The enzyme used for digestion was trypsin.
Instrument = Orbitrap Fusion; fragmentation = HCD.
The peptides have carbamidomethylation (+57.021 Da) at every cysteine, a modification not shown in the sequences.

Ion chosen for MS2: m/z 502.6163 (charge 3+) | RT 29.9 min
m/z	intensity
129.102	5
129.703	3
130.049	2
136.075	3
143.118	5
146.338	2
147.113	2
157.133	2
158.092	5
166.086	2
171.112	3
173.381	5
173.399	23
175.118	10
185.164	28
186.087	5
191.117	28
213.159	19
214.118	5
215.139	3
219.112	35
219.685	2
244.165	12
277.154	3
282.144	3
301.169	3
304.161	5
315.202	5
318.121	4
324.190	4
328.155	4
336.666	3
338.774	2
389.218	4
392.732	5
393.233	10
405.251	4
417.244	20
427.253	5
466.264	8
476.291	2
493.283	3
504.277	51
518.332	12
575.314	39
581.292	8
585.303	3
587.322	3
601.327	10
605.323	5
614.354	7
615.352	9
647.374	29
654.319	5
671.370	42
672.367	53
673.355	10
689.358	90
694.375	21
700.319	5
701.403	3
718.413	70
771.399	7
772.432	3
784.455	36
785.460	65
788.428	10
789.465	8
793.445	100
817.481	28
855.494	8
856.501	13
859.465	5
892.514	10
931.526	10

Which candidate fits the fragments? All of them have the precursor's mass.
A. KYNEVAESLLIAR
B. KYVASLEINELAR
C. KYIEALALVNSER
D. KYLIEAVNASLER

It's D: KYLIEAVNASLER. Ion types: b and y; matched: 1 for A, 1 for B, 7 for C and 16 for D.

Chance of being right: 0.99
Assignments: 175.118 is y1 | 304.161 is y2 | 417.244 is y3 | 504.277 is y4 | 575.314 is y5 | 689.358 is y6 | 788.428 is y7 | 859.465 is y8 | 405.251 is b3 | 518.332 is b4 | 647.374 is b5 | 324.190 is b5^2 | 718.413 is b6 | 817.481 is b7 | 931.526 is b8 | 466.264 is b8^2 | 158.092 is y1-17 | 336.666 is y6-17^2 | 771.399 is y7-17 | 427.253 is int. LIEA | 136.075 is Imm-Y